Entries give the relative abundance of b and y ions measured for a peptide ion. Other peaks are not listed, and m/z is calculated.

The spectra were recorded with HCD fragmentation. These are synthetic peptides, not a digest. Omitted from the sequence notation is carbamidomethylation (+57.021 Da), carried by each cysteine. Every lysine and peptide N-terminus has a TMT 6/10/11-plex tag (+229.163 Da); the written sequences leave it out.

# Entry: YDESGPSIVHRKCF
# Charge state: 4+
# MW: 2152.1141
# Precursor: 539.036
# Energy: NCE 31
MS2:
166.086; 10.0 (y1+)
359.206; 4.0 (y6+++)
393.234; 5.0 (b1+)
420.242; 7.0 (y4++)
425.911; 2.0 (y8+++)
458.262; 85.0 (y9+++)
477.269; 34.0 (y10+++)
488.771; 23.0 (y5++)
506.280; 9.0 (y11+++)
508.260; 46.0 (b2+)
538.305; 80.0 (y6++)
594.847; 42.0 (y7++)
637.303; 51.0 (b3+)
638.363; 100.0 (y8++)
686.890; 97.0 (y9++)
715.400; 41.0 (y10++)
724.335; 25.0 (b4+)
758.916; 16.0 (y11++)
781.357; 57.0 (b5+)
965.441; 4.0 (b7+)

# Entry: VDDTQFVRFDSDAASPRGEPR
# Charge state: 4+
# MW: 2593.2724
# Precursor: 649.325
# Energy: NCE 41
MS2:
175.119; 46.0 (y1+)
272.172; 100.0 (y2+)
307.672; 2.0 (y5++)
329.239; 6.0 (b1+)
356.198; 3.0 (y6++)
399.714; 1.0 (y7++)
444.266; 11.0 (b2+)
458.236; 8.0 (y4+)
470.752; 22.0 (y9++)
559.292; 25.0 (b3+)
571.781; 6.0 (y11++)
595.822; 2.0 (b8++)
629.295; 1.0 (y12++)
660.340; 7.0 (b4+)
679.336; 3.0 (y18+++)
702.829; 3.0 (y13++)
711.390; 1.0 (y6+)
713.022; 1.0 (b17+++)
717.679; 1.0 (y19+++)
726.870; 7.0 (b10++)
770.386; 3.0 (b11++)
775.043; 3.0 (b19+++)
788.399; 11.0 (b5+)
827.899; 24.0 (b12++)
863.418; 4.0 (b13++)
898.936; 2.0 (b14++)
935.467; 3.0 (b6+)
942.452; 2.0 (b15++)

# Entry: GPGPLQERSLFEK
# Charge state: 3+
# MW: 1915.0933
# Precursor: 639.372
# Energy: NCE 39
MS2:
287.192; 73.0 (b1+)
326.697; 7.0 (y3++)
376.276; 81.0 (y1+)
384.244; 5.0 (b2+)
441.266; 100.0 (b3+)
504.806; 41.0 (y6++)
505.318; 71.0 (y2+)
532.806; 33.0 (b8++)
538.319; 10.0 (b4+)
569.327; 6.0 (y7++)
576.322; 14.0 (b9++)
632.864; 8.0 (b10++)
633.356; 30.0 (y8++)
651.403; 65.0 (b5+)
652.387; 91.0 (y3+)
689.898; 9.0 (y9++)
706.398; 10.0 (b11++)
738.425; 13.0 (y10++)
765.471; 32.0 (y4+)
766.935; 15.0 (y11++)
770.920; 26.0 (b12++)
779.461; 35.0 (b6+)
815.462; 49.0 (y12++)
852.503; 46.0 (y5+)
908.504; 18.0 (b7+)

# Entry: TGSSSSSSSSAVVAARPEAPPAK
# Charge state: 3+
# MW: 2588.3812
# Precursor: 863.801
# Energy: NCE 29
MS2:
321.213; 18.0 (y4++)
331.218; 34.0 (b1+)
376.276; 46.0 (y1+)
388.239; 12.0 (b2+)
469.779; 11.0 (y7++)
475.271; 18.0 (b3+)
544.366; 20.0 (y3+)
562.303; 14.0 (b4+)
618.867; 10.0 (y10++)
641.418; 97.0 (y4+)
649.335; 16.0 (b5+)
668.401; 8.0 (y11++)
712.456; 57.0 (y5+)
736.367; 11.0 (b6+)
753.454; 9.0 (y13++)
796.970; 9.0 (y14++)
823.399; 12.0 (b7+)
826.426; 98.0 (b16++)
840.486; 11.0 (y15++)
884.002; 18.0 (y16++)
910.432; 12.0 (b8+)
927.518; 11.0 (y17++)
938.551; 100.0 (y7+)
939.474; 91.0 (b18++)
971.034; 22.0 (y18++)
974.992; 47.0 (b19++)
997.464; 9.0 (b9+)
1014.550; 29.0 (y19++)
1058.066; 34.0 (y20++)
1101.582; 17.0 (y21++)
1107.564; 25.0 (b22++)
1130.093; 60.0 (y22++)
1155.533; 27.0 (b11+)
1165.689; 9.0 (y9+)
1236.726; 19.0 (y10+)
1254.601; 25.0 (b12+)
1335.795; 9.0 (y11+)
1353.670; 20.0 (b13+)
1424.707; 9.0 (b14+)

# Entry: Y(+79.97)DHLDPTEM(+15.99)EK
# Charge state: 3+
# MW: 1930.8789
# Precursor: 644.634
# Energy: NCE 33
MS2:
326.681; 2.0 (y3++)
363.147; 20.0 (b3++)
376.276; 9.0 (y1+)
419.689; 6.0 (b4++)
441.726; 1.0 (y5++)
477.202; 100.0 (b5++)
490.252; 38.0 (y6++)
505.318; 10.0 (y2+)
525.728; 3.0 (b6++)
547.766; 3.0 (y7++)
576.252; 3.0 (b7++)
588.227; 6.0 (b2+)
640.773; 6.0 (b8++)
652.354; 9.0 (y3+)
714.291; 2.0 (b9++)
725.286; 10.0 (b3+)
778.812; 1.0 (b10++)
781.396; 6.0 (y4+)
838.370; 6.0 (b4+)
882.444; 3.0 (y5+)
953.397; 24.0 (b5+)
979.497; 12.0 (y6+)
1094.524; 2.0 (y7+)

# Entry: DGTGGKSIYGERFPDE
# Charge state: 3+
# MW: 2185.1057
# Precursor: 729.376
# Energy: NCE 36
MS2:
148.060; 15.4 (y1+)
263.087; 15.4 (y2+)
345.197; 61.6 (b1+)
360.140; 100.0 (y3+)
402.219; 53.9 (b2+)
487.787; 43.6 (b6++)
503.266; 15.4 (b3+)
507.209; 30.8 (y4+)
531.303; 64.1 (b7++)
560.288; 15.4 (b4+)
587.845; 84.7 (b8++)
663.310; 38.5 (y5+)
669.377; 71.8 (b9++)
697.888; 46.2 (b10++)
762.409; 82.1 (b11++)
785.409; 7.7 (y11++)
813.920; 12.8 (y12++)
840.459; 7.7 (b12++)
842.431; 10.3 (y13++)
849.374; 20.5 (y7+)
892.954; 35.9 (y14++)
921.465; 56.4 (y15++)
1012.437; 33.3 (y8+)
1212.553; 12.8 (y10+)